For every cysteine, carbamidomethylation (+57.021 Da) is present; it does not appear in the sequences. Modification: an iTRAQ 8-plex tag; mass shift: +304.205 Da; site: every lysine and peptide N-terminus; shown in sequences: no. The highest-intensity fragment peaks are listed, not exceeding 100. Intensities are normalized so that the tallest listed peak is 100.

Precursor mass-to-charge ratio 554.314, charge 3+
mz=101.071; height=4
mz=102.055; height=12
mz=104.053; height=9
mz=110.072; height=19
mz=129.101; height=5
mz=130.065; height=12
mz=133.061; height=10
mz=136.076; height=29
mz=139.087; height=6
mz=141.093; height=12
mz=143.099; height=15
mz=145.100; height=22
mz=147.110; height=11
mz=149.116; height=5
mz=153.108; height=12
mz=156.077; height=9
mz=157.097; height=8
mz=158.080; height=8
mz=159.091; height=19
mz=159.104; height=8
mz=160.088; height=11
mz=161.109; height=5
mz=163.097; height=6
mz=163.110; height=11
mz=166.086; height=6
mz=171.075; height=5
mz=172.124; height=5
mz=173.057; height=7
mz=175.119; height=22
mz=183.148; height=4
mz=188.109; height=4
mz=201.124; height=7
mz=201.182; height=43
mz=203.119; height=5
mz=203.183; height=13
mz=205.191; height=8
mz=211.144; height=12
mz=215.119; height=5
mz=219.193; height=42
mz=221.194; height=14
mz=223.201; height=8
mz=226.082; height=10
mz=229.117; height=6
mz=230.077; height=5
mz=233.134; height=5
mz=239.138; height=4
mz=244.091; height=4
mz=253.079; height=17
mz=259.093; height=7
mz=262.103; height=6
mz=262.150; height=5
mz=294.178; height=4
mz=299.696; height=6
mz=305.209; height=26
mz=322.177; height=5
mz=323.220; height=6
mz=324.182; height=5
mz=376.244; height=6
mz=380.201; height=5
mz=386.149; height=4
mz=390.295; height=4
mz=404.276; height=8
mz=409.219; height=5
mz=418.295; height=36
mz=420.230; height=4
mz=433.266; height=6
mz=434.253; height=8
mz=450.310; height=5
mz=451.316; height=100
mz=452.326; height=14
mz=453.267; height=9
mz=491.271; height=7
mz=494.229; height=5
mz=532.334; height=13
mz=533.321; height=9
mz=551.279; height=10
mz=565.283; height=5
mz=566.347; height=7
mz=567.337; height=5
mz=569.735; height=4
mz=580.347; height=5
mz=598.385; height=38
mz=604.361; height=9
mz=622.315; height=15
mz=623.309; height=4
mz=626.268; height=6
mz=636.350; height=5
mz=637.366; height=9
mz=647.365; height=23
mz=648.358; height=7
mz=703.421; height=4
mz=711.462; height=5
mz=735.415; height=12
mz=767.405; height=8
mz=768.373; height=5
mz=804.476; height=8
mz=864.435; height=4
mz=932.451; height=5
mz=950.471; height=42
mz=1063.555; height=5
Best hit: LNDTSDLFK - 99%
PTMs: only the fixed ones
Chemical formula: C60[13C]14H121N17[15N]2O23
Bonds covered: 6 of 8
Protein match: Spectrin beta chain (C7M84_024728, A0A423U089)
Residues: 1906-1914
Measured neutral mass: 1659.920 Da
Order not shown by the fragments: T4-D6
Labelled peaks:
  299.696 y2(2+)
  305.209 tag ion
  390.295 a1
  418.295 b1
  451.316 y1
  532.334 b2
  598.385 y2
  647.365 b3
  711.462 y3
  932.451 b6-H2O
  950.471 b6
  1063.555 b7

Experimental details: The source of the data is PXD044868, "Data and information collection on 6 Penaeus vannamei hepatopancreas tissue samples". The sample derives from Penaeus vannamei. Peptides were produced with trypsin as the protease. The peptides were measured on Q Exactive HF.